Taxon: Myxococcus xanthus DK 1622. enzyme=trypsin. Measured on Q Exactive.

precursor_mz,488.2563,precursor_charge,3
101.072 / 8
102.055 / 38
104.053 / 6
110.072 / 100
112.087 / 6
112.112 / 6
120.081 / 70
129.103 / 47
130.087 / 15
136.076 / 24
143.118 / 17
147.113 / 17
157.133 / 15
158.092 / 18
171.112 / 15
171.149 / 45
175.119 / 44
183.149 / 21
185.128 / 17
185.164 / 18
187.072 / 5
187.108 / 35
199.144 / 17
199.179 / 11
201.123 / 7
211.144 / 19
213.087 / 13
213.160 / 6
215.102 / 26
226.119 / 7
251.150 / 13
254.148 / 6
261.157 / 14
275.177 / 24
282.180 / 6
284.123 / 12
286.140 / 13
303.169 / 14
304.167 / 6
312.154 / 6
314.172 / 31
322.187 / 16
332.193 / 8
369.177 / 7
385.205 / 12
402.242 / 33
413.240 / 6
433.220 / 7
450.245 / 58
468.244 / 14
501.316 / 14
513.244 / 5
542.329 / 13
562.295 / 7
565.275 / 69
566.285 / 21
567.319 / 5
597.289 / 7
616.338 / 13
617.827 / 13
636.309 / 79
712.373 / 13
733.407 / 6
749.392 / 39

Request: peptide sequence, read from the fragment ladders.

From precursor m/z 488.2563 and charge 3+, the neutral mass comes to 1461.747 Da.

y series (read from the C-terminus; start 19.018, water plus a proton):
y1 175.119: +156.101 = R
y2 322.187: +147.068 = F
y3 450.245: +128.058 = Q
y4 565.275: +115.030 = D
y5 636.309: +71.034 = A
y6 749.392: +113.083 = L/I
Difference between MH+ and the last y ion: 713.36 = residues not identified by this step

The b-ion series, read from the N-terminus, with a start of 1.007 (one proton):
b2 199.144: +198.137 = possibly V + V
b3 314.172: +115.028 = D
b4 413.240: +99.068 = V

From b 413.240, y 749.392 and the neutral mass: 301.13 = residues not identified by this step

These singly charged ions give only part of the sequence: (198.137 Da)DV(301.13 Da)LADQFR. L stands for leucine or isoleucine, which have the same mass.

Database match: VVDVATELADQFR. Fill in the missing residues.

- VV: calculated 198.137, observed 198.137
- ATE: calculated 301.127, observed 301.13
Peptide mass: 1461.746 Da (calculated).

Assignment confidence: high, 99%
Peaks accounted for:
Q immonium: 101.072
E immonium: 102.055
R-NH3 immonium: 112.087
F immonium: 120.081
internal-VA-CO: 143.118
internal-LA-CO: 157.133
y1-NH3: 158.092
internal-VA: 171.112
a2: 171.149
y1: 175.119
internal-LA: 185.128
internal-AD: 187.072
internal-VD-CO: 187.108
b2: 199.144
internal-VD: 215.102
internal-DVA: 286.140
b3: 314.172
y2: 322.187
internal-VDVA: 385.205
b4: 413.240
y3-NH3: 433.220
y3: 450.245
y4: 565.275
b6-H2O: 567.319
y5: 636.309
y6: 749.392